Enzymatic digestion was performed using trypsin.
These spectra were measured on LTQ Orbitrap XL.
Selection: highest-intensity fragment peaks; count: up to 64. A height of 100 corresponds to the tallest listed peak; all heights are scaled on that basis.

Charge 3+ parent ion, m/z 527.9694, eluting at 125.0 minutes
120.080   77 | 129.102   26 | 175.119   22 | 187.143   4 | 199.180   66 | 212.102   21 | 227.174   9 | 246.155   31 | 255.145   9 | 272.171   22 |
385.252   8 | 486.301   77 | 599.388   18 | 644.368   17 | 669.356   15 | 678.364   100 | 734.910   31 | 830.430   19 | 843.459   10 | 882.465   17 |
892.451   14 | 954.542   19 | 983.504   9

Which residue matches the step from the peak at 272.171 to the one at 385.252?
Gap of 113.081 observed, consistent with residue mass 113.084 for leucine or isoleucine (L/I).

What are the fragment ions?
m/z 175.119: y1
m/z 199.180: a2
m/z 227.174: b2
m/z 255.145: y2-NH3
m/z 272.171: y2
m/z 385.252: y3
m/z 486.301: y4
m/z 599.388: y5
m/z 669.356: y12-H2O^2
m/z 678.364: y12^2
m/z 734.910: y13^2
m/z 882.465: b8
m/z 983.504: b9

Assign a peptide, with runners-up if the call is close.
LLTRPDGETLTLPR (near certain, 99%)

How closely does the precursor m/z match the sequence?
Calculated m/z: 527.9701; error: -1.4 ppm.

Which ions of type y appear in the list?
y1, y2, y3, y4, y5, y12 and y13.

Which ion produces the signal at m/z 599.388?
m/z 599.388: y5, the last 5 residues (LTLPR), charge 1+.